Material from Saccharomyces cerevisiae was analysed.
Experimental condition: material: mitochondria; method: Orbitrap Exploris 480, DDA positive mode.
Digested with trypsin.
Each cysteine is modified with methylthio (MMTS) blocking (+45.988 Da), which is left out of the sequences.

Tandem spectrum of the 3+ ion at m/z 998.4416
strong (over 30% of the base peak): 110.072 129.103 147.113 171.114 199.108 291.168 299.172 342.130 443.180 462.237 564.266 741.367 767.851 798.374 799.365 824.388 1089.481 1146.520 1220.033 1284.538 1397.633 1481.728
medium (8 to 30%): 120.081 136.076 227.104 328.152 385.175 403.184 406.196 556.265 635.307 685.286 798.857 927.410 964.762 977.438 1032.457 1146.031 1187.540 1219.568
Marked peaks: y1 147.113, y3 291.168, y4 406.196, y6 564.266, y7 635.307, y8 798.374, y9 927.410, y13 1284.538, y14 1397.633, y15++ 767.851, y16++ 824.388, y19++ 1032.457, y20++ 1089.481, y21++ 1146.031, y26+++ 964.762, b2 199.108, b3 328.152, b4 443.180, b5 556.265, b13++ 798.857, y1-H2O 129.103, b6-H2O 685.286, a2 171.114, internal PE 227.104, internal PED 342.130, immonium H 110.072, immonium Y 136.076, b13++ 13C 799.365
Interpretation: TPEDLM[Oxidation]LNWDDLHLGNDAEYASADGSK
Confidence: 99%
Also possible: none close
Modifications: oxidation on M6 | Chemical formula: C127H189N33O49S | Theoretical neutral mass: 2992.3033 Da | Precursor error: -0.1 ppm | Share of listed intensity explained: 74% | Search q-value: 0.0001 | From protein: Mitochondrial peculiar membrane protein 1 (MPM1, P40364) | Residues: 165-191 | Observed mass: 2992.303 Da